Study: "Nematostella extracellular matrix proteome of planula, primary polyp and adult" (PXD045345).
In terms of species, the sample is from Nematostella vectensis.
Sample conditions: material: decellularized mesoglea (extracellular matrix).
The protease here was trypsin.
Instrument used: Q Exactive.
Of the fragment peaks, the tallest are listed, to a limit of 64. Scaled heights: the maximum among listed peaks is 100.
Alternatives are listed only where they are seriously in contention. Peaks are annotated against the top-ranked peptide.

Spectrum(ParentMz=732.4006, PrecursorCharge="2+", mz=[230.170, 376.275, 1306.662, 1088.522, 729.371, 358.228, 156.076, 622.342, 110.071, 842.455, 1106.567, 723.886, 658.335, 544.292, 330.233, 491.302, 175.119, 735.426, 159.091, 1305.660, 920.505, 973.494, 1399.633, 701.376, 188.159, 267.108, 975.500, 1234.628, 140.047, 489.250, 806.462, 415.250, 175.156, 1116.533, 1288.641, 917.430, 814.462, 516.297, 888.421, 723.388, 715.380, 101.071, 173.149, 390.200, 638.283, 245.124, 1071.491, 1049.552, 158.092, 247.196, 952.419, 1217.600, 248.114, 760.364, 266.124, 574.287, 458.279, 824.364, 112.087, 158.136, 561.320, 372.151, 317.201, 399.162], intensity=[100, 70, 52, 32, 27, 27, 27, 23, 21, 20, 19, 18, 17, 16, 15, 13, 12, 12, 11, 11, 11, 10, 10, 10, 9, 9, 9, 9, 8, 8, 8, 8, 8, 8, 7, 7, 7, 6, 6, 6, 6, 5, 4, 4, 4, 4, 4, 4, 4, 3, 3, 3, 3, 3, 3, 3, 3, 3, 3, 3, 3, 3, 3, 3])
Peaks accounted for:
  101.07 Imm-Q
  230.17 whole tag
  330.23 a1
  358.23 b1
  372.15 internal-GENA
  376.28 y1
  415.25 b2
  491.30 y2
  516.30 a3
  544.29 b3
  622.34 y3
  658.34 b4
  701.38 a5
  723.39 parent-H2O++
  723.89 parent-NH3++
  729.37 b5
  735.43 y4
  806.46 y5
  814.46 a6
  842.46 b6
  920.51 y6
  973.49 b7
  1049.55 y7
  1071.49 b8-NH3
  1088.52 b8
  1106.57 y8
Hits:
* (tmt)-QGENAIMDK(tmt)	0.99
Mods: a TMT 6/10/11-plex tag on the N-terminus and a TMT 6/10/11-plex tag on K9 | Elemental formula: C56[13C]8H108N14[15N]2O20S | Calculated monoisotopic mass: 1462.7856 Da | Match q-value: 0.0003 | From protein: MAM domain-containing protein (NEMVEDRAFT_v1g110181, A7S9K7) | Neutral mass: 1462.787 Da